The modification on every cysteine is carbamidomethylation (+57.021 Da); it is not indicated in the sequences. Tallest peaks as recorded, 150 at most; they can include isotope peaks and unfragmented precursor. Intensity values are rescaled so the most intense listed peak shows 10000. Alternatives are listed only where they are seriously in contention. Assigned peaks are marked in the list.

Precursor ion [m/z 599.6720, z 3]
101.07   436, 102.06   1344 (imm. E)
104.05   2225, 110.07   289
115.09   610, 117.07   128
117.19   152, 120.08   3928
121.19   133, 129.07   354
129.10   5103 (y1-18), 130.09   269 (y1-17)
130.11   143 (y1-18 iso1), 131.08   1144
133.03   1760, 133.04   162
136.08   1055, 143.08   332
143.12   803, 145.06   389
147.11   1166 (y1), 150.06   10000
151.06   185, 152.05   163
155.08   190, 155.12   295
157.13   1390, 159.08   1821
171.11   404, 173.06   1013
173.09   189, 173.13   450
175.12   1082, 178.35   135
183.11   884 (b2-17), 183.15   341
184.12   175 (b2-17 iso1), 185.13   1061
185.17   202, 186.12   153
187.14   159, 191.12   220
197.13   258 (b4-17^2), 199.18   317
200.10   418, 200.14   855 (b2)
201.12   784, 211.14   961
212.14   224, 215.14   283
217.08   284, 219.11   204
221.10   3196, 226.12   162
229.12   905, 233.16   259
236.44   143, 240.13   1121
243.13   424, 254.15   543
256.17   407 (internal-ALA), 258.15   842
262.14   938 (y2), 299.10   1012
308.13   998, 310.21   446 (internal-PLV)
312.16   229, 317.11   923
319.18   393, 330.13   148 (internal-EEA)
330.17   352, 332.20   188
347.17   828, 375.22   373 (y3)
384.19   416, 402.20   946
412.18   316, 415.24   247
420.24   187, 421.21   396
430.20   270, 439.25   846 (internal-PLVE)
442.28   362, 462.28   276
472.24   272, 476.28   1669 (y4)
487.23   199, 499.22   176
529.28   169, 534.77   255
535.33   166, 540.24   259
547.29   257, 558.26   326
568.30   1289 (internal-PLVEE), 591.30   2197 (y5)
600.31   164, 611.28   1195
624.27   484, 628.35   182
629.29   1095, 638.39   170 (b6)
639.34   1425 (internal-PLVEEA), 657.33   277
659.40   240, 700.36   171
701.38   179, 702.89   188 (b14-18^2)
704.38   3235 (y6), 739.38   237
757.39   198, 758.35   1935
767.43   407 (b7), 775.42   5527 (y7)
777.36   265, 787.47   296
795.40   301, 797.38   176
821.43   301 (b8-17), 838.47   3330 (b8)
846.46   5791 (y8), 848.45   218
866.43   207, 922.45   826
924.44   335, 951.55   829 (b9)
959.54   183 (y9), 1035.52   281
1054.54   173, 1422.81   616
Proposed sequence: AKPLVEEALAALDTLDK (prob. 0.99)
Molecular formula: C80H137N19O27; Calculated monoisotopic mass: 1795.9931 Da; Error: +0.6 ppm; Matched intensity: 38%; Bond coverage: 12 of 16; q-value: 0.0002; Species: Trypanosoma brucei; Neutral mass: 1795.994 Da; Residues whose order the peaks leave open: A1-K2, P3-E6

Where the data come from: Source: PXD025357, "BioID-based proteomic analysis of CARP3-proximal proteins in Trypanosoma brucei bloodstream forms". Origin (species): Trypanosoma brucei. Sample conditions: material: cells; time: bloodstream form. Digest: trypsin. MS/MS acquired on Q Exactive. Where isotope peaks gave a fragment's charge, it was converted to its singly charged m/z.